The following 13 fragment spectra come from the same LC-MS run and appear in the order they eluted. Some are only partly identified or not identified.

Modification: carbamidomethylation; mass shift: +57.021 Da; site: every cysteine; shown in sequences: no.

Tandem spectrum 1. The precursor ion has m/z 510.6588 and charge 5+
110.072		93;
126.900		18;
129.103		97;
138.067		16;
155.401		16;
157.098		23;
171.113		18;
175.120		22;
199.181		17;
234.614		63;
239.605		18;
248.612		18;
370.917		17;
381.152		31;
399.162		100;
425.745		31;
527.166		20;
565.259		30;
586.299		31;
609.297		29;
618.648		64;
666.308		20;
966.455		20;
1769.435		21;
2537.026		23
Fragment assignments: 175.120 is y1 | 565.259 is y5 | 666.308 is y6 | 586.299 is y17^3+ | 618.648 is y18^3+ | 399.162 is b4 | 248.612 is b5^2+ | 609.297 is b6 | 381.152 is b4-H2O | 239.605 is b5-H2O^2+ | 110.072 is Imm-H
Peptide call: HSSSPLSPGGPTHLTKPTTTSSSER
Estimated confidence: 90%
Bonds covered: 8 of 24
From protein: Nuclear receptor corepressor 2 (NCOR2, Q9Y618)
Species: Homo sapiens
Order not fixed by the main ion series: H1-S4, G9-T19, S21-E24

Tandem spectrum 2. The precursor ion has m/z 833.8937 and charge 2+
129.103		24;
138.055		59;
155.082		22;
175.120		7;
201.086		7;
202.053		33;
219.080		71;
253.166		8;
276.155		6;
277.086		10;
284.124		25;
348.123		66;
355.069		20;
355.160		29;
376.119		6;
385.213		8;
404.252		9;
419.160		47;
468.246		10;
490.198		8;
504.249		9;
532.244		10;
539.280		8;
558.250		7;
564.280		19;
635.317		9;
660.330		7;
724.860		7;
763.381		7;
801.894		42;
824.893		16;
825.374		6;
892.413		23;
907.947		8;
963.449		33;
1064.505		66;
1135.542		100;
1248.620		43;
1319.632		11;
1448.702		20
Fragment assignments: 276.155 is y2 | 404.252 is y3 | 564.280 is y4 | 635.317 is y5 | 763.381 is y6 | 892.413 is y7 | 963.449 is y8 | 1064.505 is y9 | 1135.542 is y10 | 1248.620 is y11 | 660.330 is y12^2+ | 1448.702 is y13 | 724.860 is y13^2+ | 219.080 is b2 | 348.123 is b3 | 419.160 is b4 | 532.244 is b5 | 129.103 is y1-H2O | 155.082 is b2-CH4SO | 284.124 is b3-CH4SO | 355.160 is b4-CH4SO | 468.246 is b5-CH4SO | 539.280 is b6-CH4SO | 504.249 is a5 | 801.894 is parent-CH4SO^2+ | 824.893 is parent-H2O^2+ | 825.374 is parent-NH3^2+ | 201.086 is internal-EA | 277.086 is internal-M[Oxidation]E
Peptide call: AM[Oxidation]EALATAEQACKEK
Estimated confidence: 99%
Bonds covered: 12 of 14
From protein: Ribosome-binding protein 1 (RRBP1, Q9P2E9)
Species: Homo sapiens
Order not fixed by the main ion series: A1-M2, E14-K15

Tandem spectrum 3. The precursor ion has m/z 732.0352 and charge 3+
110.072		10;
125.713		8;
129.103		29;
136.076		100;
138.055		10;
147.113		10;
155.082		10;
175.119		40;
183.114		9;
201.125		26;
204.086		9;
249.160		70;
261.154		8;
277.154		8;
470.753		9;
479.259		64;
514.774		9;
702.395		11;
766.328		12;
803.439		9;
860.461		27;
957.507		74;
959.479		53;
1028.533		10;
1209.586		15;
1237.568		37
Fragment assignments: 175.119 is y1 | 702.395 is y6 | 803.439 is y7 | 860.461 is y8 | 957.507 is y9 | 479.259 is y9^2+ | 1028.533 is y10 | 514.774 is y10^2+ | 959.479 is y17^2+ | 277.154 is b2 | 1237.568 is b10 | 470.753 is y9-NH3^2+ | 249.160 is a2 | 1209.586 is a10 | 155.082 is internal-PG | 136.076 is Imm-Y
Peptide call: YLTNEREPYAPGTEGNVKR
Estimated confidence: 90%
Bonds covered: 7 of 18
From protein: Zinc finger and BTB domain-containing protein 11 (ZBTB11, O95625)
Species: Homo sapiens
Order not fixed by the main ion series: Y1-L2, T3-Y9, E14-K18

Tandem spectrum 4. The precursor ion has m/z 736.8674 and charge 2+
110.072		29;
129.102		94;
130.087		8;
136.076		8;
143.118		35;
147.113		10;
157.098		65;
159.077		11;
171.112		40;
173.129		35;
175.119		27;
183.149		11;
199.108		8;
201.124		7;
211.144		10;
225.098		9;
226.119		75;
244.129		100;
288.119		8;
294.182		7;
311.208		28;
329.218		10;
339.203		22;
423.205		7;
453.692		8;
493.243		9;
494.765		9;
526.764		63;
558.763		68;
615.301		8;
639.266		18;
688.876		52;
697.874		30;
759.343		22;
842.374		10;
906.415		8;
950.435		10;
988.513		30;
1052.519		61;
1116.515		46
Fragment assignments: 147.113 is y1 | 493.243 is y4 | 759.343 is y6 | 453.692 is y7^2+ | 1116.515 is y9 | 558.763 is y9^2+ | 615.301 is y10^2+ | 157.098 is b2 | 244.129 is b3 | 130.087 is y1-NH3 | 1052.519 is y9-CH4SO | 526.764 is y9-CH4SO^2+ | 226.119 is b3-H2O | 339.203 is b4-H2O | 129.102 is a2 | 173.129 is internal-SI-CO | 183.149 is internal-IP-CO | 201.124 is internal-SI | 211.144 is internal-IP | 110.072 is Imm-H
Peptide call: GVSIPLM[Oxidation]HEAM[Oxidation]QK
Estimated confidence: 99%
Bonds covered: 7 of 12
From protein: GRB10-interacting GYF protein 2 (GIGYF2, Q6Y7W6)
Species: Homo sapiens
Order not fixed by the main ion series: G1-V2, P5-L6, H8-E9, A10-Q12

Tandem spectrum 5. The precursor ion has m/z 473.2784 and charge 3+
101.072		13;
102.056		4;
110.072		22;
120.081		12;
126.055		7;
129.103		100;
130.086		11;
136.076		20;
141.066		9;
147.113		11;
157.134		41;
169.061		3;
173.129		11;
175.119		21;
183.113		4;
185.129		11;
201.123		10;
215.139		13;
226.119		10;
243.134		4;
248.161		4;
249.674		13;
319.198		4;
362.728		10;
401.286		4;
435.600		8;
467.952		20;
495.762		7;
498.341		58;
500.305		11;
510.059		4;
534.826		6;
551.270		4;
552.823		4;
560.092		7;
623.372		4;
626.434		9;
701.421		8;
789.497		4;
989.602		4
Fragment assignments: 175.119 is y1 | 401.286 is y3 | 498.341 is y4 | 249.674 is y4^2+ | 626.434 is y5 | 789.497 is y6 | 552.823 is y9^2+ | 169.061 is b2-NH3 | 136.076 is Imm-Y
Peptide call: ANKDSLYKPILR
Estimated confidence: 99%
Bonds covered: 6 of 11
From protein: Ribosome biogenesis protein BMS1 homolog (BMS1, Q14692)
Species: Homo sapiens
Order not fixed by the main ion series: A1-K3, D4-L6

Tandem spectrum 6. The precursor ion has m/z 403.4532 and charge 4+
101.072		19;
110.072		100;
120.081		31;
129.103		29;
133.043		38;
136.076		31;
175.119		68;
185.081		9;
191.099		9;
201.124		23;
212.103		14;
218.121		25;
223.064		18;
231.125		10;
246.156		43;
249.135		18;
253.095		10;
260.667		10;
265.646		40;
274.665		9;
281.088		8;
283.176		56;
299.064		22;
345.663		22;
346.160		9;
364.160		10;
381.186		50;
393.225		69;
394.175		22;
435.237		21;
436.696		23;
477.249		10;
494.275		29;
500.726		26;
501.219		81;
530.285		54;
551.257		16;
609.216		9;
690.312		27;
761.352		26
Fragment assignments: 175.119 is y1 | 246.156 is y2 | 393.225 is y3 | 530.285 is y4 | 265.646 is y4^2+ | 690.312 is y5 | 345.663 is y5^2+ | 761.352 is y6 | 381.186 is b3 | 191.099 is b3^2+ | 494.275 is b4 | 436.696 is y7-H2O^2+ | 500.726 is y8-H2O^2+ | 501.219 is y8-NH3^2+ | 249.135 is b2-NH3 | 364.160 is b3-NH3 | 477.249 is b4-NH3 | 253.095 is internal-HD | 101.072 is Imm-Q | 110.072 is Imm-H | 120.081 is Imm-F | 133.043 is Imm-C(cam)
Peptide call: KHDLVQEACHFAR
Estimated confidence: 99%
Bonds covered: 8 of 12
From protein: Phosphatidylinositol 4-phosphate 3-kinase C2 domain-containing subunit beta (PIK3C2B, O00750)
Species: Homo sapiens
Order not fixed by the main ion series: K1-D3, V5-E7

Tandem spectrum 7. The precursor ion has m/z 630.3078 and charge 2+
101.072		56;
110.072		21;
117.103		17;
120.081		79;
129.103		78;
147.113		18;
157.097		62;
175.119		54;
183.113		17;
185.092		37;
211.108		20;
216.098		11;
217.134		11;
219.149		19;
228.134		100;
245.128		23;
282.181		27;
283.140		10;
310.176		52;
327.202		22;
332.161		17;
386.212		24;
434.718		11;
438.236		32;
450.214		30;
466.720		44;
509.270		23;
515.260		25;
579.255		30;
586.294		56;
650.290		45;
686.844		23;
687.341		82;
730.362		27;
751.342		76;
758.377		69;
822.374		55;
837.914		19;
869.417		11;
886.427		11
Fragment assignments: 175.119 is y1 | 450.214 is y3 | 579.255 is y4 | 650.290 is y5 | 751.342 is y6 | 822.374 is y7 | 211.108 is b2 | 310.176 is b3 | 438.236 is b4 | 509.270 is b5 | 386.212 is y3-CH4SO | 515.260 is y4-CH4SO | 586.294 is y5-CH4SO | 687.341 is y6-CH4SO | 758.377 is y7-CH4SO | 466.720 is y8-H2O^2+ | 183.113 is a2 | 282.181 is a3 | 327.202 is internal-VVQ | 101.072 is Imm-Q
Peptide call: [Gln->pyro-Glu]-QVVQATAEQM[Oxidation]R
Estimated confidence: 99%
Bonds covered: 8 of 10
From protein: Ubiquitin-associated protein 2 (UBAP2, Q5T6F2)
Species: Homo sapiens
Order not fixed by the main ion series: Q1-V2, Q9-M10

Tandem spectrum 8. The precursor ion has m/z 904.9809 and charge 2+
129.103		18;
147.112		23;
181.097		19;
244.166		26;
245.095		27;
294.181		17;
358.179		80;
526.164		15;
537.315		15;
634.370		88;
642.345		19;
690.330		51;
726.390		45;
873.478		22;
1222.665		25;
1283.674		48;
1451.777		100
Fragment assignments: 537.315 is y5 | 634.370 is y6 | 1283.674 is y12 | 642.345 is y12^2+ | 1451.777 is y14 | 726.390 is y14^2+ | 245.095 is b2 | 358.179 is b3 | 181.097 is b2-CH4SO | 294.181 is b3-CH4SO
Peptide call: M[Oxidation]PLPAPSLSHQPPPAPR
Estimated confidence: 90%
Bonds covered: 5 of 16
From protein: YLP motif-containing protein 1 (YLPM1, P49750)
Species: Homo sapiens
Order not fixed by the main ion series: M1-P2, P4-A5, P6-Q11, P13-R17

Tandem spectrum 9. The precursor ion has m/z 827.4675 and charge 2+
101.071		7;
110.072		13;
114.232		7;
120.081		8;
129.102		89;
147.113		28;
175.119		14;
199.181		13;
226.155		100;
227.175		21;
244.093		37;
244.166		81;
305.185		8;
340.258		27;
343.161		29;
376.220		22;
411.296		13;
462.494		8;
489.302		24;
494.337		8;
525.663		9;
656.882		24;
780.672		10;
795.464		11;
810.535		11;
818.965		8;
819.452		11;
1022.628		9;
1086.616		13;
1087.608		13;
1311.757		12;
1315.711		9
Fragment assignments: 147.113 is y1 | 244.166 is y2 | 1086.616 is y10 | 1311.757 is y12 | 244.093 is b2 | 343.161 is b3 | 129.102 is y1-H2O | 226.155 is y2-H2O | 1022.628 is y10-CH4SO | 101.071 is a1 | 795.464 is parent-CH4SO^2+
Peptide call: QDVPKPVLTSVM[Oxidation]VPK
Estimated confidence: 90%
Bonds covered: 5 of 14
From protein: Death-inducer obliterator 1 (DIDO1, Q9BTC0)
Species: Homo sapiens
Order not fixed by the main ion series: Q1-D2, P4-K5, P6-V13

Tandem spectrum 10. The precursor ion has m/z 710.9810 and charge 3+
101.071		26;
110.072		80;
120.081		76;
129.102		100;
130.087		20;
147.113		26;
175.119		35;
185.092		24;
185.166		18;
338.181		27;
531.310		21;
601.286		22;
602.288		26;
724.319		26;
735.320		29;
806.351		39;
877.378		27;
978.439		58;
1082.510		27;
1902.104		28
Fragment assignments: 175.119 is y1 | 735.320 is y6 | 806.351 is y7 | 877.378 is y8 | 978.439 is y9 | 724.319 is b6 | 101.071 is a1 | 185.092 is internal-PS | 120.081 is Imm-F
Peptide call: QM[Oxidation]FGPFPSSSATAACNATNR
Estimated confidence: 90%
Bonds covered: 6 of 19
From protein: Activating signal cointegrator 1 complex subunit 3 (ASCC3, Q8N3C0)
Species: Homo sapiens
Order not fixed by the main ion series: Q1-F6, P7-A11, C15-N19

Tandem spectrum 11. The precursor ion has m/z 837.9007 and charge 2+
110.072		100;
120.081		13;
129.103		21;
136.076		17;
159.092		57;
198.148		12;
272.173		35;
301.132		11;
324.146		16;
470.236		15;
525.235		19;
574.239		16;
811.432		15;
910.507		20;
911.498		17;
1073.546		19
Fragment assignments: 470.236 is y4 | 811.432 is y7 | 910.507 is y8 | 1073.546 is y9 | 129.103 is y1-H2O | 301.132 is internal-HY | 324.146 is internal-WH | 110.072 is Imm-H | 136.076 is Imm-Y | 159.092 is Imm-W
Peptide call: YDWHYVILDEGHK
Estimated confidence: 90%
Bonds covered: 4 of 12
From protein: DNA excision repair protein ERCC-6 (ERCC6, Q03468)
Species: Homo sapiens
Order not fixed by the main ion series: Y1-H4, I7-D9, E10-K13

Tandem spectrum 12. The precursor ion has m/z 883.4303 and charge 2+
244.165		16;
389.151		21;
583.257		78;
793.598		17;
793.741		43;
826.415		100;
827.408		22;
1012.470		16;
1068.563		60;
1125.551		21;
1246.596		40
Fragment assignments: 244.165 is y2 | 826.415 is y7 | 1246.596 is y11 | 389.151 is b4-H2O | 583.257 is internal-PPLCD
Peptide call: ASM[Oxidation]TLSGYLPPLCDPK
Estimated confidence: 60%

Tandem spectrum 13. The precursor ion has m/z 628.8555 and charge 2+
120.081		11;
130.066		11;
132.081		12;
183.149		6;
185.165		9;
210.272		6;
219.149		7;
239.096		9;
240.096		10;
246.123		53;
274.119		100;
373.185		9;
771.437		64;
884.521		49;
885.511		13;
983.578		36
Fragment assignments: 771.437 is y7 | 884.521 is y8 | 274.119 is b2 | 373.185 is b3 | 246.123 is a2
Peptide call: SWVIGSPEILR
Estimated confidence: 90%
Bonds covered: 3 of 10
From protein: Microtubule-associated serine/threonine-protein kinase 2 (MAST2, Q6P0Q8)
Species: Homo sapiens
Order not fixed by the main ion series: S1-W2, G5-R11

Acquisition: The sample comes from Homo sapiens. Protein cleavage by trypsin. For these measurements the instrument was Q Exactive and fragmentation was done by HCD.